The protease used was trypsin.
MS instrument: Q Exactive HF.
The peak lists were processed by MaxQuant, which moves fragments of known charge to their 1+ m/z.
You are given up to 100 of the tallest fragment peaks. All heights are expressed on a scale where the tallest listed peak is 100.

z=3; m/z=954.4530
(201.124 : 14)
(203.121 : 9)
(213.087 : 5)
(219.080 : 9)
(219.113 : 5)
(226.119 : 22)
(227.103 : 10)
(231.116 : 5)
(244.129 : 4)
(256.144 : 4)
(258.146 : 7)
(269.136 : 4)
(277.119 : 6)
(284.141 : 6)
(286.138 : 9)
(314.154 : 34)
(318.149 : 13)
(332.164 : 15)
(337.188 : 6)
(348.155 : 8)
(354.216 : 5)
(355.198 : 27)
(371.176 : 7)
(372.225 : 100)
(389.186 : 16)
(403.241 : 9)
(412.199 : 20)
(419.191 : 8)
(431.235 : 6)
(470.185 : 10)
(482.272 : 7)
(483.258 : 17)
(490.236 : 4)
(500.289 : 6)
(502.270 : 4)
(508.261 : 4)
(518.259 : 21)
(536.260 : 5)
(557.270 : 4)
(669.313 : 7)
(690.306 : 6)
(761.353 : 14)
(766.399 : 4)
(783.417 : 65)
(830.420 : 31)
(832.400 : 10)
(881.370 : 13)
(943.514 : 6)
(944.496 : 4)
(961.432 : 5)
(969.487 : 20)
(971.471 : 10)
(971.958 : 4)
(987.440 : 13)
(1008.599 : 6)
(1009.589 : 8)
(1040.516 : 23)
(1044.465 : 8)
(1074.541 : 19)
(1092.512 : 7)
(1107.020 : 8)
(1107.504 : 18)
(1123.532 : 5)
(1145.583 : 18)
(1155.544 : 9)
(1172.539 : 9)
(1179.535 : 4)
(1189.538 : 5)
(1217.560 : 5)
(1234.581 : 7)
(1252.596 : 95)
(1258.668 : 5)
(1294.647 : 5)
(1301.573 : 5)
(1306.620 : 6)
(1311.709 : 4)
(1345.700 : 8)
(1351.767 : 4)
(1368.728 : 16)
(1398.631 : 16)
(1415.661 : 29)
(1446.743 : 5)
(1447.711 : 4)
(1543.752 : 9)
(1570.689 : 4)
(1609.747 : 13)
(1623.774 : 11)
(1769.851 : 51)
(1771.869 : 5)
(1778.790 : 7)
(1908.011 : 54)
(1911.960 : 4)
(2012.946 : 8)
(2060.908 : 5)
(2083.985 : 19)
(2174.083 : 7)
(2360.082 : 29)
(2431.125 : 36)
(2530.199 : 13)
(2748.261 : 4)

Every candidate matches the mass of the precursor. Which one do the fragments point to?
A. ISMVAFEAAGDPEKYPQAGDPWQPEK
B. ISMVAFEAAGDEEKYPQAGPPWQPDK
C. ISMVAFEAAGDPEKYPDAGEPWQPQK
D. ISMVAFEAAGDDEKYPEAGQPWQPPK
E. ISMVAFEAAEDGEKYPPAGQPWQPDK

Choice C (ISMVAFEAAGDPEKYPDAGEPWQPQK). In terms of matched b and y ions, the counts are 20 for A, 16 for B, 23 for C, 14 for D and 14 for E.

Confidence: very strong, 99%
Fragment ions:
  372.225 y3
  500.289 y4
  783.417 y6
  969.487 y8
  1040.516 y9
  1155.544 y10
  1252.596 y11
  1415.661 y12
  1543.752 y13
  1769.851 y15
  2012.946 y18
  2083.985 y19
  1107.020 y20^2
  2360.082 y21
  2431.125 y22
  2530.199 y23
  2748.261 y25
  201.124 b2
  332.164 b3
  431.235 b4
  502.270 b5
  1092.512 b11
  1609.747 b15
  258.146 y2-NH3
  354.216 y3-H2O
  355.198 y3-NH3
  482.272 y4-H2O
  483.258 y4-NH3
  766.399 y6-NH3
  1234.581 y11-H2O
  1398.631 y12-NH3
  314.154 b3-H2O
  2060.908 b20-H2O
  1172.539 b22-H2O^2
  403.241 a4
  203.121 int(MV-CO)
  213.087 int(DP)
  219.080 int(SM)
  219.113 int(AF)
  226.119 int(QP)
  227.103 int(PE)
  231.116 int(MV)
  256.144 int(PW-CO)
  277.119 int(FE)
  284.141 int(PW)
  318.149 int(SMV)
  348.155 int(AFE)
  389.186 int(SMVA)
  412.199 int(PWQ)
  419.191 int(AFEA)
  470.185 int(PDAGE)
  518.259 int(PEKY)